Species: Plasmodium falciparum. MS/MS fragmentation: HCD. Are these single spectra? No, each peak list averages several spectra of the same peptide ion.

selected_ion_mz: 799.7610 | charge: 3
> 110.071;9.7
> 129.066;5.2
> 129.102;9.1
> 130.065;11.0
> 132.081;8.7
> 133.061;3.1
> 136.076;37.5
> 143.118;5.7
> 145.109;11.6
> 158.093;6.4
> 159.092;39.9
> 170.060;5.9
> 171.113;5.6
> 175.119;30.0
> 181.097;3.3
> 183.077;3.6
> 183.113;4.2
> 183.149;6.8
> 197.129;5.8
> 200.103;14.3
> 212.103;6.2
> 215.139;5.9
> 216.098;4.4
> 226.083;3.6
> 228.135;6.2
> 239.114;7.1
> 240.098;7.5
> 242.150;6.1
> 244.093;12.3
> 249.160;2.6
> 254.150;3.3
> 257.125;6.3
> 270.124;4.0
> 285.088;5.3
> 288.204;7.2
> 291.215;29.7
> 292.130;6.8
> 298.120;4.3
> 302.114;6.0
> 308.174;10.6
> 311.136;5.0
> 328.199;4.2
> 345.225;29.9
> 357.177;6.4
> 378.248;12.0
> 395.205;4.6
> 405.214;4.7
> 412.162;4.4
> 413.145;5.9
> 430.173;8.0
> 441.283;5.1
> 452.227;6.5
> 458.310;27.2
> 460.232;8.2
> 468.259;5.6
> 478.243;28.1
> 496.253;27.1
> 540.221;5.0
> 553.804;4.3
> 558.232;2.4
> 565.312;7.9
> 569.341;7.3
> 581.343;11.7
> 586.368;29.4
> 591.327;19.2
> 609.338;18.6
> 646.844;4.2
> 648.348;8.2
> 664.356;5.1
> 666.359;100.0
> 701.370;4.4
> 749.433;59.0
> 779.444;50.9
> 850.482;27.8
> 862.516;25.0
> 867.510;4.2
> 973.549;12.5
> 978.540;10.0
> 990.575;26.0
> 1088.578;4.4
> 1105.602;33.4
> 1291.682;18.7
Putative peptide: [iTRAQ4plex]-YSTIGLAQQWDQLYQLGLR - 0.99
PTMs: an iTRAQ 4-plex tag on the N-terminus
Molecular formula: C107[13C]3H169N28[15N]O31
Calculated mass: 2396.2610 Da
Order not fixed by the main ion series: none
Fragment ions:
- 136.076: immonium Y
- 143.118: int IG-CO
- 145.109: tag ion
- 158.093: y(1)-NH3
- 159.092: immonium W
- 171.113: int IG
- 175.119: y(1)
- 197.129: int TI-H2O
- 200.103: int AQ
- 215.139: int TI
- 216.098: int DQ-CO
- 242.150: int QL
- 244.093: int DQ
- 257.125: int QQ
- 288.204: y(2)
- 292.130: int YQ
- 302.114: int WD
- 308.174: b(1)
- 328.199: y(3)-NH3
- 345.225: y(3)
- 357.177: int DQL
- 395.205: b(2)
- 405.214: int QLY
- 430.173: int QWD
- 441.283: y(4)-NH3
- 458.310: y(4)
- 468.259: a(3)
- 478.243: b(3)-H2O
- 496.253: b(3)
- 558.232: int QQWD
- 569.341: y(5)-NH3
- 581.343: a(4)
- 586.368: y(5)
- 591.327: b(4)-H2O
- 609.338: b(4)
- 648.348: b(5)-H2O
- 666.359: b(5)
- 701.370: y(11)-H2O^2
- 749.433: y(6)
- 779.444: b(6)
- 850.482: b(7)
- 862.516: y(7)
- 973.549: y(8)-NH3
- 978.540: b(8)
- 990.575: y(8)
- 1088.578: b(9)-H2O
- 1105.602: y(9)
- 1291.682: y(10)